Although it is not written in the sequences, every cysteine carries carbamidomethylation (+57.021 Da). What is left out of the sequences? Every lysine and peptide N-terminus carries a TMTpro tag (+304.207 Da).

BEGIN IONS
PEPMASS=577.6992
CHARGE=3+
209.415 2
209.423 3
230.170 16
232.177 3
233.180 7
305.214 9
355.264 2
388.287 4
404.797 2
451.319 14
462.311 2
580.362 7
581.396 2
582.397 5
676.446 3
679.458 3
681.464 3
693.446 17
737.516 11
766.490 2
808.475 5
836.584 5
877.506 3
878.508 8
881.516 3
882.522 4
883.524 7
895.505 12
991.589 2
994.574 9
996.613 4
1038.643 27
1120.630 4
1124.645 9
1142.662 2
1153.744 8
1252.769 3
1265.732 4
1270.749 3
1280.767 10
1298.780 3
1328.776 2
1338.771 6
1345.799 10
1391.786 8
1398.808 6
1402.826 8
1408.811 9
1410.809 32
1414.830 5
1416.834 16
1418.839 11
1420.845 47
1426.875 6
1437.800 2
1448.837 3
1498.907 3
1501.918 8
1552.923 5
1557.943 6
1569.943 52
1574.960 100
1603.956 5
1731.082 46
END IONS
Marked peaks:
1731.082,precursor
1038.643,b_4
693.446,y_3
451.319,y_1
895.505,y_5
737.516,b_1
1280.767,b_6
994.574,y_6
305.214,whole tag
580.362,y_2
808.475,y_4
836.584,b_2
1252.769,a_6
462.311,b_3++
Shortlist:
- KVSDLEK: strong, 90%
- KVSDIEK: very weak, 10%
I/L variants: identical fragment masses.
PTMs: only the fixed ones; Elemental formula: C59[13C]21H138N12[15N]6O22; Mass error: -0.1 ppm; Share of listed intensity explained: 27%; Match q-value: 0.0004; Neutral mass: 1730.076 Da; Residues the ladder does not order: none

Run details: Organism of origin: Python bivittatus. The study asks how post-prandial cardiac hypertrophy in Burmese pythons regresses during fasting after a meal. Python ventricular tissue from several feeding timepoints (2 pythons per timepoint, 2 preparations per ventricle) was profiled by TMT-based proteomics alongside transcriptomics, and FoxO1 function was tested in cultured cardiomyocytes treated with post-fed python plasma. Enzyme used for proteolysis: trypsin. Mass spectrometer used: Q Exactive HF-X. Processing: isotope clusters collapsed and converted to charge 1; other peaks left as measured.